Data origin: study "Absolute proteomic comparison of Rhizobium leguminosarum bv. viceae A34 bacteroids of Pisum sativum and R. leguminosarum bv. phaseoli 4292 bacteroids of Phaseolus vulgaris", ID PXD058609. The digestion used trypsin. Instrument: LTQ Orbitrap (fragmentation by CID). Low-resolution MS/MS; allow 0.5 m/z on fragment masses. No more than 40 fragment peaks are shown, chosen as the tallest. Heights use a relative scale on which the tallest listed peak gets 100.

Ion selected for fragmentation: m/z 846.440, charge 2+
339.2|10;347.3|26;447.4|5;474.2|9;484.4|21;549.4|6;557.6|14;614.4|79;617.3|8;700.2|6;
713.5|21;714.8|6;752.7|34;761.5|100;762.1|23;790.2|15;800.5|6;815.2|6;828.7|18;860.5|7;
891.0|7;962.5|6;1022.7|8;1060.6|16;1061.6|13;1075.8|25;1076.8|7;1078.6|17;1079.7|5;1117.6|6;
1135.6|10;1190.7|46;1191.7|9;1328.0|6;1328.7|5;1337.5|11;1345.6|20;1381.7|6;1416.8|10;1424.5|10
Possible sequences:
#1 LGPSFDTNFVGPIAKE (near certain, 99%)
Modified residues: none | Chemical formula: C78H118N18O24 | Monoisotopic mass: 1690.8566 Da | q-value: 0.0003 | Observed mass: 1690.865 Da | Residues the ladder does not order: T7-N8, P12-I13, K15-E16
Assignments: {"761.5": "y14++", "614.4": "y6+", "1190.7": "y11+", "752.7": "y14-H2O++", "347.3": "y3+", "1075.8": "y10+", "713.5": "y7+", "484.4": "b5-H2O+", "1345.6": "b13+", "1078.6": "b10+", "1060.6": "b10-H2O+", "790.2": "y15++", "557.6": "y5+", "1337.5": "y12+", "1424.5": "y13+", "1416.8": "b14+", "1135.6": "b11+", "474.2": "a5+", "1191.7": "y11+ iso1", "617.3": "b6+", "1076.8": "y10+ iso1", "860.5": "y8+", "1117.6": "b11-H2O+", "700.2": "b7-H2O+", "962.5": "b9-NH3+", "1079.7": "b10+ iso1"}